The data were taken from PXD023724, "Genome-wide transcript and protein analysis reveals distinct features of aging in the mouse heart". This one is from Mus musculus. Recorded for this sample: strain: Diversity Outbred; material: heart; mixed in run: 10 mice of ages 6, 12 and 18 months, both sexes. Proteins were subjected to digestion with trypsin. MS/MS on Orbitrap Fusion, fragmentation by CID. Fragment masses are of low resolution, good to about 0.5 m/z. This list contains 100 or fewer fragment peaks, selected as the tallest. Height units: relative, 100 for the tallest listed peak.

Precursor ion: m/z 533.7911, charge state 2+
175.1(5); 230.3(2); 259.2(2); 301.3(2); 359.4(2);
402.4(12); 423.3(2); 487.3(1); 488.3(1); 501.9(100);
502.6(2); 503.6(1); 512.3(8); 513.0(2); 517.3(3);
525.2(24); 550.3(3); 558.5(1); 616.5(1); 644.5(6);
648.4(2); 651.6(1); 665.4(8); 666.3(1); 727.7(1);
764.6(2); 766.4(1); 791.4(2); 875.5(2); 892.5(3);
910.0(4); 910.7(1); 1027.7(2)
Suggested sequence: [TMT6plex]-ATIEM[Oxidation]TR
Confidence: 0.99
Other possibilities: none
Monoisotopic mass: 1065.5691 Da | Mass error: -1.4 ppm | Share of listed intensity explained: 19% | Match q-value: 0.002 | Protein match: Mitochondrial inner membrane protein OXA1L (Oxa1l, Q8BGA9) | Taxon: Mus musculus | Order not fixed by the main ion series: A1-T2, I3-E4
Fragment assignments: y(1) +R at 175.1 | y(3) +M[Oxidation]T at 423.3 | y(5) +IE at 665.4 | b(2) +[TMT6plex]-AT at 402.4 | b(4) +IE at 644.5 | b(5) +M[Oxidation] at 791.4 | b(6) +T at 892.5 | y(2)-NH3 at 259.2 | y(5) M+1 at 666.3